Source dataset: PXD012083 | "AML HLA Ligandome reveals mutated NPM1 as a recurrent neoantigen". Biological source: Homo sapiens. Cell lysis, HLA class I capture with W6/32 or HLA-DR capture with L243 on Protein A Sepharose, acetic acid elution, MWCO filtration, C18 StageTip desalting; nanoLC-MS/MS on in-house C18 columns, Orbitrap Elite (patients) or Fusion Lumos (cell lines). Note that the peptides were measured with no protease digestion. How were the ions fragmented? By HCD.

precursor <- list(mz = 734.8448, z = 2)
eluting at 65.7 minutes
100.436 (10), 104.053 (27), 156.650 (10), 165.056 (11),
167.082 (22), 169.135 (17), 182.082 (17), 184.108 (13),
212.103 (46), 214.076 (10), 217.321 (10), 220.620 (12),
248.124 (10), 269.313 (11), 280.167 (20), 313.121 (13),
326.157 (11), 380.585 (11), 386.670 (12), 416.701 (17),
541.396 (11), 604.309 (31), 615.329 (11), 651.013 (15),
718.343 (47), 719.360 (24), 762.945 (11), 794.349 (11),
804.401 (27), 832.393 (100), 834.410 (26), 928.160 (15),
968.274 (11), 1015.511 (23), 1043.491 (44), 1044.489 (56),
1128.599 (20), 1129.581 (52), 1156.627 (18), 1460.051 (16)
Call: RTTSSANNPNLMY (almost certain)
Modified residues: none
Molecular formula: C60H97N19O22S
Mass error: -1.8 ppm
Intensity explained: 43%
Cleavages seen: 6 of 12
Source protein: Probable ATP-dependent RNA helicase DDX17 (DDX17, Q92841)
Organism: Homo sapiens
Fragment annotation:
| m/z | ion |
|---|---|
| 182.082 | y1 |
| 313.121 | y2 |
| 604.309 | b6 |
| 718.343 | b7 |
| 832.393 | b8 |
| 416.701 | b8^2 |
| 1043.491 | b10 |
| 804.401 | a8 |
| 104.053 | immonium M |
| 1044.489 | b10 M+1 |